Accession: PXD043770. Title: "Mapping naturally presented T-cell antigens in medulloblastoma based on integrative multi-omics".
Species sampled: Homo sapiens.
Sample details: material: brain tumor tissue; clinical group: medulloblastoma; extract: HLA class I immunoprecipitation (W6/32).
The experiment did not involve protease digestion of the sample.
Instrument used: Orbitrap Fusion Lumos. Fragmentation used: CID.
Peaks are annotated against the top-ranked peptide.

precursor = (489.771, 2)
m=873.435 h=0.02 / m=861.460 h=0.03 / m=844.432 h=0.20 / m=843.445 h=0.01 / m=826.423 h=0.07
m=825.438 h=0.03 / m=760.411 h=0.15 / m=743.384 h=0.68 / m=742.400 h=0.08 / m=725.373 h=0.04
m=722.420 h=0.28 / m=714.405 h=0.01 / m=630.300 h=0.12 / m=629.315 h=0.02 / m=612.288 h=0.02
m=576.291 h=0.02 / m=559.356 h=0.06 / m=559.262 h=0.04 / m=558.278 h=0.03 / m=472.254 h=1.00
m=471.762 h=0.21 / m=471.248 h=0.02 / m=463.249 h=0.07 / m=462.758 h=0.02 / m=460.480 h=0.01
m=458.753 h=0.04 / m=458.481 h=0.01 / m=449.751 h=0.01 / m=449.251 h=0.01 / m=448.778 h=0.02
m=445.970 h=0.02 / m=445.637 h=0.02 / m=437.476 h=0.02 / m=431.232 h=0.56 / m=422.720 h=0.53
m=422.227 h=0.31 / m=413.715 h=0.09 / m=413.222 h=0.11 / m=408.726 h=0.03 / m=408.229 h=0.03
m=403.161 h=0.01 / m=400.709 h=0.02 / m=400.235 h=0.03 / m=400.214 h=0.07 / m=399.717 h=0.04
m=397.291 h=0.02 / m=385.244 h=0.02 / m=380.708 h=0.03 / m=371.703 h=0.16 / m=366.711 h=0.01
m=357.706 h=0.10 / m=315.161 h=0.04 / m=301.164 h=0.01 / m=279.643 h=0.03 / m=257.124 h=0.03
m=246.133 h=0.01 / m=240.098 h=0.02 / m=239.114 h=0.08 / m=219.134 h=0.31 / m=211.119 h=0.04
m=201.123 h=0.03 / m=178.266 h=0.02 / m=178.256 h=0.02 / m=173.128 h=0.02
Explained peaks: 201.12 -> y2-H2O | 219.13 -> y2 | 239.11 -> b2-H2O | 240.10 -> b2-NH3 | 257.12 -> b2 | 279.64 -> b4-H2O++ | 315.16 -> b5-H2O++ | 371.70 -> b6-H2O++ | 380.71 -> b6++ | 385.24 -> y4-H2O | 403.16 -> b3-NH3 | 422.23 -> b7-H2O++ | 422.72 -> b7-NH3++ | 431.23 -> b7++ | 558.28 -> b4-H2O | 559.26 -> b4-NH3 | 559.36 -> y5 | 576.29 -> b4 | 629.32 -> b5-H2O | 630.30 -> b5-NH3 | 722.42 -> y6 | 742.40 -> b6-H2O | 743.38 -> b6-NH3 | 760.41 -> b6 | 843.45 -> b7-H2O | 844.43 -> b7-NH3 | 861.46 -> b7
Proposed sequence: QQYRALTV
Match confidence: 99%
Explained intensity: 62%; Backbone bonds with an ion: 5 of 7